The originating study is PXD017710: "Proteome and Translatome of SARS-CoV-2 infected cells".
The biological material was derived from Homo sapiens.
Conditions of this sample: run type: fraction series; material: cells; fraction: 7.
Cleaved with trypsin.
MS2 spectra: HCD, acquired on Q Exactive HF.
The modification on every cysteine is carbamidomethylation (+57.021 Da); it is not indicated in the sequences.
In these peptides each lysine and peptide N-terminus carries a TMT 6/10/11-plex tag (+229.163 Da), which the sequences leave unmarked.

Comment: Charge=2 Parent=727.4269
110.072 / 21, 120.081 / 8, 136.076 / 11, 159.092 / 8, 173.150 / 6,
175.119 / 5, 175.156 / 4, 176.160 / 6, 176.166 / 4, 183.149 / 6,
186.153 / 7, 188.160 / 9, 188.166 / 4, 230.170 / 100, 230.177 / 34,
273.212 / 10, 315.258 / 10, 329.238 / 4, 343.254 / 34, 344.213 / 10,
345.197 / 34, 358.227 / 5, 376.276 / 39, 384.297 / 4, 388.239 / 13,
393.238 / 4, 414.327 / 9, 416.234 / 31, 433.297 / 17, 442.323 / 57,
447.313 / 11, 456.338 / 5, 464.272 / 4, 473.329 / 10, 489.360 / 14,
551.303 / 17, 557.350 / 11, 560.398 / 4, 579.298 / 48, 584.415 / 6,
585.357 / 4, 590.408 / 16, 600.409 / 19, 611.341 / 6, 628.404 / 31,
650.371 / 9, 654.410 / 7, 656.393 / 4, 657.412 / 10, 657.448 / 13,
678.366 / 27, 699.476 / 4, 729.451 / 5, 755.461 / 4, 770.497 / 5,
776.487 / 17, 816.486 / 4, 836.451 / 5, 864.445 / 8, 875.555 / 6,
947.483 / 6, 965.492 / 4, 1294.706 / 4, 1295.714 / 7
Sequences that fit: {"N[+0.9840]AYVWTLK": "98%"}
Mods: deamidation on N1
Chemical formula: C64[13C]8H110N12[15N]2O17
Monoisotopic mass: 1452.8382 Da
Share of listed intensity explained: 48%
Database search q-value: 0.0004
Protein's organism: Homo sapiens
Neutral mass: 1452.839 Da
Residues whose order the peaks leave open: none
Peak identities: 136.076: immonium Y; 159.092: immonium W; 230.170: cleaved tag; 345.197: b1; 376.276: y1; 388.239: a2; 416.234: b2; 489.360: y2; 551.303: a3; 579.298: b3; 590.408: y3; 650.371: a4; 678.366: b4; 776.487: y4; 836.451: a5; 864.445: b5; 875.555: y5; 947.483: b6-H2O; 965.492: b6